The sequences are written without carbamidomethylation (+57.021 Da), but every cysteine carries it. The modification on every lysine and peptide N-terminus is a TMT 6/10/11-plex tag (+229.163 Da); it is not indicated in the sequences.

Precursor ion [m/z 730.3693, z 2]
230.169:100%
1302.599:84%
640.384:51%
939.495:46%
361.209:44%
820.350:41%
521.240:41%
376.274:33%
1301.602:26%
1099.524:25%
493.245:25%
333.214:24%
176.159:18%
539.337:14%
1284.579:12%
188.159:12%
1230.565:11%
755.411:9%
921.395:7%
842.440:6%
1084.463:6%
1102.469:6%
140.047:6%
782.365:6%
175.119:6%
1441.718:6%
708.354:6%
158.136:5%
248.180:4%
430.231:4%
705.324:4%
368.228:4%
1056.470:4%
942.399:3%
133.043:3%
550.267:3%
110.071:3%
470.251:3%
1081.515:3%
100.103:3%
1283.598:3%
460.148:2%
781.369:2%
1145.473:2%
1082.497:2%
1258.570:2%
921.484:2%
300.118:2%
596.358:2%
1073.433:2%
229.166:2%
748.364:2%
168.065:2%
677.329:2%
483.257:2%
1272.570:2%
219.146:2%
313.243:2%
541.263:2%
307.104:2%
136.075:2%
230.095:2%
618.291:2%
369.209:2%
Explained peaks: 230.169 whole tag, 640.384 y3, 939.495 y6, 361.209 b1, 820.350 b5, 521.240 b2, 376.274 y1, 1099.524 y7, 493.245 a2, 333.214 a1, 539.337 y2, 755.411 y4, 921.395 b6, 842.440 y5, 1084.463 b7, 705.324 b4, 1056.470 a7, 133.043 immonium C(cam), 550.267 y7++, 470.251 y6++, 1081.515 y7-H2O, 460.148 internal CPSD, 1082.497 y7-NH3, 921.484 y6-H2O, 300.118 internal PSD, 677.329 a4, 541.263 y7-H2O++, 136.075 immonium Y, 618.291 b3
First choice: MCPSDTYK
ID confidence: very strong, 99%
Runners-up: none in contention
Calculated monoisotopic mass: 1458.7253 Da; Error: -0.8 ppm; Matched intensity: 66%; Bond coverage: 7 of 7; Protein: Ankyrin repeat domain-containing protein (NEMVEDRAFT_v1g11085, A7SKB1); Position in protein: 110-117; Observed mass: 1458.724 Da

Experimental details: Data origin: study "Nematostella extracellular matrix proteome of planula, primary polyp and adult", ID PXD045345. Source species: Nematostella vectensis. Sample details: material: decellularized mesoglea (extracellular matrix). Proteolysis was carried out with trypsin. Mass spectrometer: Q Exactive.